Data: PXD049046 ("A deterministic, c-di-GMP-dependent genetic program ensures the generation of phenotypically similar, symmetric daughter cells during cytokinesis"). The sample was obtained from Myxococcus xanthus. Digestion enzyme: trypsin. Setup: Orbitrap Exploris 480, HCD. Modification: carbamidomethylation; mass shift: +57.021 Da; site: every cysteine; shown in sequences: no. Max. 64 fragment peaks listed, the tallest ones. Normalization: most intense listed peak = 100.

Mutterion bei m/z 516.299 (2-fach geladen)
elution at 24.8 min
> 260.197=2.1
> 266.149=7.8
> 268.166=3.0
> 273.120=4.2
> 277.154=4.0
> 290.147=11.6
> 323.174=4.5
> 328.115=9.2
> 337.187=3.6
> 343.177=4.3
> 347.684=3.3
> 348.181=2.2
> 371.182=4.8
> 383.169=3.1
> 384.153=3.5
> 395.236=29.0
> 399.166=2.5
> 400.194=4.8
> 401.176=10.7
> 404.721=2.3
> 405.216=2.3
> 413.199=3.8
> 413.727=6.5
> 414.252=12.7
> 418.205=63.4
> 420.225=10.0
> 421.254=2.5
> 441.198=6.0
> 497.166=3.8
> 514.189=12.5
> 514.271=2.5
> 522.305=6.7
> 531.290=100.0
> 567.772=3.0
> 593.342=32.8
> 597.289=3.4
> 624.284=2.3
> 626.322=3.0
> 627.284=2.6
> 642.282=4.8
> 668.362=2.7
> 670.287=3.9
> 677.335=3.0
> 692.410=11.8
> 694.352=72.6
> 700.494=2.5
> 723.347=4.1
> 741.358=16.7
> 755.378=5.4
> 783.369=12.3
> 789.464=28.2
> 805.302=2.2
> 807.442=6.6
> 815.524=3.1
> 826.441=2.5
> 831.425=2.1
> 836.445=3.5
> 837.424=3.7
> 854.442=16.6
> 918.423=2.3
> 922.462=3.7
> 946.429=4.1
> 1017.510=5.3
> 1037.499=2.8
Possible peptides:
1. EIPVATVFR (99%)
Matched intensity: 18% | Order not shown by the fragments: E1-I2, V7-R9
Matched peaks: 395.24 is y7++, 421.25 is y3, 522.31 is y4, 593.34 is y5, 692.41 is y6, 789.46 is y7